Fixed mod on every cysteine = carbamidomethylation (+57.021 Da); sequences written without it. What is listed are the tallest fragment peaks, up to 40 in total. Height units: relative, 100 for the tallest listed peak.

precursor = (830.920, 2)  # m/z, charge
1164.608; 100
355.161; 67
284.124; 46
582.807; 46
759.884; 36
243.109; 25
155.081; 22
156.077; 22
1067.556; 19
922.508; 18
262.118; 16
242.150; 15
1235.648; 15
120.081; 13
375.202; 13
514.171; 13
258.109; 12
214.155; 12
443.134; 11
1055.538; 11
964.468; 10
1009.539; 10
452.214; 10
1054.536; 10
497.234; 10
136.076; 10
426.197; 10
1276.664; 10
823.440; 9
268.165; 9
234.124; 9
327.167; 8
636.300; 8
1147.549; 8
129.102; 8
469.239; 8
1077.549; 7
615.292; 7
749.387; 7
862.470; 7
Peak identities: 155.081 = PG internal, 156.077 = y1, 243.109 = y2, 258.109 = GEA internal, 284.124 = PGE internal, 355.161 = APGE internal, 426.197 = b5, 452.214 = PGEAP internal, 469.239 = a6, 497.234 = b6, 582.807 = y10^2, 615.292 = y5, 759.884 = y14^2, 1067.556 = y9, 1164.608 = y10, 1235.648 = y11
Candidate peptides: {"AAPGEAPPELLCLVSH": "highly likely, 90%"}
Calculated monoisotopic mass: 1659.8290 Da; Intensity explained: 64%; Source protein: Tapasin (TAPBP, O15533); Position in protein: 304-319; Measured neutral mass: 1659.825 Da; Order taken from the database: P3-E5, P8-L11, C12-V14

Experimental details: Organism of origin: Homo sapiens. Sample conditions: material: cultured cells; medium: RPMI 1640 with 10% fetal calf serum. Frag. method: HCD.